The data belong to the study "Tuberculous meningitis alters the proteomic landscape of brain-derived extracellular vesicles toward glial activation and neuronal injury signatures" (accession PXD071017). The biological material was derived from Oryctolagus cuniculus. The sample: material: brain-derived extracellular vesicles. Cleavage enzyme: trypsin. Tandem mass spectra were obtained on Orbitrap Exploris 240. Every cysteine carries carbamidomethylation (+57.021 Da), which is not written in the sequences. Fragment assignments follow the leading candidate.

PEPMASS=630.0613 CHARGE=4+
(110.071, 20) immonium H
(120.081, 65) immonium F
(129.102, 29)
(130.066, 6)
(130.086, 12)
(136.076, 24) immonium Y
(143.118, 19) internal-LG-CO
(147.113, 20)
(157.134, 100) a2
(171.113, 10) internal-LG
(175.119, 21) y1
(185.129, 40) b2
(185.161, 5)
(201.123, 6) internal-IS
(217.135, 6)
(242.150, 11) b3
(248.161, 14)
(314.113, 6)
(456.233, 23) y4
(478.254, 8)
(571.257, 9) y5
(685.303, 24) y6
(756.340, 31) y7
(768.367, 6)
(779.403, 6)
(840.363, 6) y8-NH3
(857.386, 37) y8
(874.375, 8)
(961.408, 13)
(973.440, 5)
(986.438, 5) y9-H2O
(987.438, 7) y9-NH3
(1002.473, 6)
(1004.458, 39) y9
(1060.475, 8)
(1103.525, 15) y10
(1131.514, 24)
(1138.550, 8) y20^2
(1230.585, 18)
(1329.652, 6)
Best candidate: ALGISPFHEYAEVVFTANDSGHR
Confidence: 90%
Modifications: none
Theoretical neutral mass: 2516.2084 Da
Error: +3.0 ppm
Protein match: Transthyretin (TTR, P07489)
Species: Oryctolagus cuniculus
Measured neutral mass: 2516.216 Da
Residues the ladder does not order: A1-L2, I4-V13, S20-H22